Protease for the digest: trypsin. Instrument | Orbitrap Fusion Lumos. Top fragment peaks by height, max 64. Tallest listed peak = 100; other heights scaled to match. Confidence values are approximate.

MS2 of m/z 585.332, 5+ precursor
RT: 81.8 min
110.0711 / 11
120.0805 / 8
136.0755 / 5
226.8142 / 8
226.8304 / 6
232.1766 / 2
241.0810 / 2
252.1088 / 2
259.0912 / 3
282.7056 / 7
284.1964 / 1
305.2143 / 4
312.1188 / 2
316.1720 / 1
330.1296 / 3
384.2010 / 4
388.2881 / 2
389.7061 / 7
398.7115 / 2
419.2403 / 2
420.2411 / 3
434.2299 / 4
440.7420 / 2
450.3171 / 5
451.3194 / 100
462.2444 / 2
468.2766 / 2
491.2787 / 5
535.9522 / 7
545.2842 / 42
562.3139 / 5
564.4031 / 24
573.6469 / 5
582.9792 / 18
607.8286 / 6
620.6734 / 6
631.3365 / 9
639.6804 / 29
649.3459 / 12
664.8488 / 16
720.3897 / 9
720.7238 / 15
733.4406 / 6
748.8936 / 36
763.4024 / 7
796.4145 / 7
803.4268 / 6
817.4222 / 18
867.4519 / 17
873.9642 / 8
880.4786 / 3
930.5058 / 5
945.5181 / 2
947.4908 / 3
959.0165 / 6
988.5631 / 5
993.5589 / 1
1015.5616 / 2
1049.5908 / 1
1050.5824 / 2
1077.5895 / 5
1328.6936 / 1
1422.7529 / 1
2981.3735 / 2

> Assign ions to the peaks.
451.32 y1; 564.40 y2; 282.71 y2++; 420.24 b1; 491.28 b2; 562.31 b3; 649.35 b4; 796.41 b5; 867.45 b6; 1077.59 b8; 607.83 b9++; 1328.69 b10; 664.85 b10++; 748.89 b12++; 817.42 b13++; 545.28 b13+++; 873.96 b14++; 582.98 b14+++; 930.51 b15++; 620.67 b15+++; 959.02 b16++; 639.68 b16+++; 1015.56 b17++; 720.39 b18+++; 763.40 b19+++; 631.34 b4-H2O; 1049.59 a8; 241.08 int. EE-H2O; 252.11 int. HN; 259.09 int. EE; 284.20 int. LIG; 312.12 int. EEA-H2O; 330.13 int. EEA; 419.24 int. APLH; 462.24 int. PLHN; 110.07 imm. H; 120.08 imm. F; 305.21 whole tag; 720.72 b18+++ isotope

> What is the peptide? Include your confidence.
[TMTpro]-DAASFAPLHNPAHLIGIEEALK[TMTpro], very high, 99%

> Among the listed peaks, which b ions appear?
b1, b2, b3, b4, b5, b6, b8, b9, b10, b12, b13, b14, b15, b16, b17, b18 and b19.

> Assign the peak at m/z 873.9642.
The ion b14++ accounts for m/z 873.9642: the first 14 residues (DAASFAPLHNPAHL), charge 2+.